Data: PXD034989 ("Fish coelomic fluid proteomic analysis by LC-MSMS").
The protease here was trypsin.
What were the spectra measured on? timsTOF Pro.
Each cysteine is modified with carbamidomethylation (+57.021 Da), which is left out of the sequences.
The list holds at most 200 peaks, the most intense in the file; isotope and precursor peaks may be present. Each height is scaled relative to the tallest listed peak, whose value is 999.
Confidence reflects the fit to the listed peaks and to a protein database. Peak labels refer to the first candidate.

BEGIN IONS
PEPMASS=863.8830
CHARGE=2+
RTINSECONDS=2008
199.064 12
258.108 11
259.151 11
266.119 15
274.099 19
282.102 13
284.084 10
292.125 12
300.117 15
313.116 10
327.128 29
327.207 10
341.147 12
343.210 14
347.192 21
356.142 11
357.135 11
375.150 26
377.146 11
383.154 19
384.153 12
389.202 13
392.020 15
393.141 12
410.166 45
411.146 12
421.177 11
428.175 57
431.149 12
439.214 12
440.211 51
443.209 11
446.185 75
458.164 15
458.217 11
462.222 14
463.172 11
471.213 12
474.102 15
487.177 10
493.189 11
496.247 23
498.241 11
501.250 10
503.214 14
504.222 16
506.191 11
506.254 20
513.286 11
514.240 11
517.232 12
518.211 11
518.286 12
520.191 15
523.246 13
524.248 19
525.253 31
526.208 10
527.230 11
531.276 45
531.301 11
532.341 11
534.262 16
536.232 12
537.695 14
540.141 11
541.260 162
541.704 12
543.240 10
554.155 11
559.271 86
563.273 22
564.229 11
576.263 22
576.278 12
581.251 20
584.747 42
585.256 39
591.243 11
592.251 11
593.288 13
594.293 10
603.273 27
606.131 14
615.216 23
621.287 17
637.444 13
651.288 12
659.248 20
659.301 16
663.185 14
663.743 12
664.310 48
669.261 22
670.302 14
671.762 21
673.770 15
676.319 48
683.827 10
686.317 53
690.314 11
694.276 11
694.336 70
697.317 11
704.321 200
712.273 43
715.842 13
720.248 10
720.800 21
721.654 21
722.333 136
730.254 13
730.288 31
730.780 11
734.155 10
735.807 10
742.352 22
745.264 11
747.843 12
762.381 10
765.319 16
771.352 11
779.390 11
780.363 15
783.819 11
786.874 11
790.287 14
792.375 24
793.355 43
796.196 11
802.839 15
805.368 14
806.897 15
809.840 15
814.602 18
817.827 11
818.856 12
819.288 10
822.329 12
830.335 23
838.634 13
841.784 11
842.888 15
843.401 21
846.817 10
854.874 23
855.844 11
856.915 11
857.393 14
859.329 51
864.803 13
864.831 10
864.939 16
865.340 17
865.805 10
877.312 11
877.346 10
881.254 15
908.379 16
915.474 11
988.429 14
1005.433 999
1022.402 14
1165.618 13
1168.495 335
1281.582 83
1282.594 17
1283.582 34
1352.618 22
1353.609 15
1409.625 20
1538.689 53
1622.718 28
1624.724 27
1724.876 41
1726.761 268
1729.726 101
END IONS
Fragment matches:
347.192: y3
462.222: y4
563.273: y5
664.310: y6
793.355: y7
908.379: y8
1005.433: y9
503.214: y9(2+)
1168.495: y10
584.747: y10(2+)
1281.582: y11
1352.618: y12
1409.625: y13
1538.689: y14
375.150: b4
446.185: b5
559.271: b6
722.333: b7
300.117: b3-H2O
357.135: b4-H2O
428.175: b5-H2O
541.260: b6-H2O
704.321: b7-H2O
531.276: a6
694.336: a7
854.874: precursor-H2O(2+)
1726.761: precursor
258.108: int EGA
659.248: int PDETTD
1282.594: y11 M+1
Best match: TSEGALYPDETTDAEK - 99%
Molecular formula: C72H111N17O32 | Monoisotopic mass: 1725.7581 Da | Precursor error: -3.9 ppm | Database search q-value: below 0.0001 | Observed mass: 1725.751 Da